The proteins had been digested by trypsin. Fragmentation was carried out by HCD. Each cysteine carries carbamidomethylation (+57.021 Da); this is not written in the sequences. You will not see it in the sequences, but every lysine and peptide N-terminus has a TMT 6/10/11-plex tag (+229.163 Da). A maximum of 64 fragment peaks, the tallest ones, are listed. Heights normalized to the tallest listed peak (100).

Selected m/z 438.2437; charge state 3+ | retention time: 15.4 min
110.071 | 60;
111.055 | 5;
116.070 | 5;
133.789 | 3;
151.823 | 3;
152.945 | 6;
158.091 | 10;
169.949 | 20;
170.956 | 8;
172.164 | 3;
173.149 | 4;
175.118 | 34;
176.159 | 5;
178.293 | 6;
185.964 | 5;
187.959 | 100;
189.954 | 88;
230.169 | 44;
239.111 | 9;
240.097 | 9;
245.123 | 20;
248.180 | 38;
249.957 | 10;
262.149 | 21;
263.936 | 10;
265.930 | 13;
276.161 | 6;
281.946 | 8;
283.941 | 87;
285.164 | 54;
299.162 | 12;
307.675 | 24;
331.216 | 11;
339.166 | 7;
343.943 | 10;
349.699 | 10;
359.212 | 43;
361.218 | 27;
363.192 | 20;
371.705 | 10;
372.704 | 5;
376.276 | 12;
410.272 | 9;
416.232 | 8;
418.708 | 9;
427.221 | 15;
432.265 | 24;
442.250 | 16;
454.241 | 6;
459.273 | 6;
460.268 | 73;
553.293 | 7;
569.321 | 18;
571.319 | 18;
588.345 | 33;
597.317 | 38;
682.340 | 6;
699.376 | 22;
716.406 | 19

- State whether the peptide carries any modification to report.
  No, nothing to report.

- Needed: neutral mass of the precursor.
  1311.709 Da, i.e. (m/z − 1.00728) × 3.

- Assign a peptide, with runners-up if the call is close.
  ETHQQVVSR (firm, 99%)

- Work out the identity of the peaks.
  y1 +R	175.118
y2 +S	262.149
y3 +V	361.218
y5 +QV	588.345
y6 +Q	716.406
b1 +E	359.212
b3 +TH	597.317
b3 2+	299.162
b4 2+ +Q	363.192
b5 2+ +Q	427.221
y1-NH3	158.091
y2-NH3	245.123
y5-NH3	571.319
y6-NH3	699.376
y6-H2O 2+	349.699
b2-H2O	442.250
b5-NH3 2+	418.708
a1	331.216
a2	432.265
a3	569.321
internal-TH	239.111
imm H	110.071
tag ion	230.169

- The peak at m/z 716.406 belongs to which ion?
  m/z 716.406 corresponds to y6, i.e. the last 6 residues (QQVVSR), charge 1+.